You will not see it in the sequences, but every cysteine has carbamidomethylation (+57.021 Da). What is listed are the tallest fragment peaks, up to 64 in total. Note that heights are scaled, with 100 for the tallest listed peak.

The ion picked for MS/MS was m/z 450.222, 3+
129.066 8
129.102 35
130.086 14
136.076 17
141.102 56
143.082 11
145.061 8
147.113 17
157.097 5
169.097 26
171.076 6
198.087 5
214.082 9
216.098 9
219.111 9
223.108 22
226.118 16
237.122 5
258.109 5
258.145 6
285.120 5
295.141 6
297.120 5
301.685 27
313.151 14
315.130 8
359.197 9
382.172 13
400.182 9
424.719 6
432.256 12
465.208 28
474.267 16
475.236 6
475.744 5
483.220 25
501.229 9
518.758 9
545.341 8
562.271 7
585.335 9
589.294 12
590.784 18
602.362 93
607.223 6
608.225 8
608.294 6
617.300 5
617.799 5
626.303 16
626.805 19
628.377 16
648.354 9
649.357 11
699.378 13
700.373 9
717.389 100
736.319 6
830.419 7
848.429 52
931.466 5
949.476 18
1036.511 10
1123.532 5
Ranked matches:
* PAGSSTMDGLREK (0.99)
Modified residues: none; Calculated mass: 1347.6453 Da; Protein: 26S proteasome regulatory subunit 10B (LOC113494826, A0A7E5VLC9); Position in protein: 2-14; Organism: Trichoplusia ni
Peak labels: 129.066 (int(AG)); 129.102 (y1-H2O); 130.086 (y1-NH3); 141.102 (a2); 145.061 (int(GS)); 147.113 (y1); 169.097 (b2); 198.087 (int(AGS-H2O)); 216.098 (int(AGS)); 226.118 (b3); 258.145 (y2-H2O); 295.141 (b4-H2O); 301.685 (y5++); 313.151 (b4); 359.197 (y6++); 382.172 (b5-H2O); 400.182 (b5); 424.719 (y7++); 432.256 (y3); 483.220 (b6-H2O); 501.229 (b6); 518.758 (y9++); 545.341 (y4); 562.271 (y10++); 585.335 (y5-NH3); 590.784 (y11++); 602.362 (y5); 617.300 (y12-H2O++); 617.799 (y12-H2O++ 13C); 626.303 (y12++); 626.805 (y12++ 13C); 699.378 (y6-H2O); 717.389 (y6); 830.419 (y7-H2O); 848.429 (y7); 931.466 (y8-H2O); 949.476 (y8); 1036.511 (y9); 1123.532 (y10)

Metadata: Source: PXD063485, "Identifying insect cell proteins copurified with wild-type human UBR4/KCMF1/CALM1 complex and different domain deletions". Source species: Trichoplusia ni. Sample conditions: strain: High Five cells; material: purified recombinant human UBR4/KCMF1/CALM1 complex with copurified insect proteins; extract: HisTrap affinity and size-exclusion purification. The proteins were cleaved with trypsin. Fragment spectra were generated by HCD and measured on Orbitrap Exploris 480.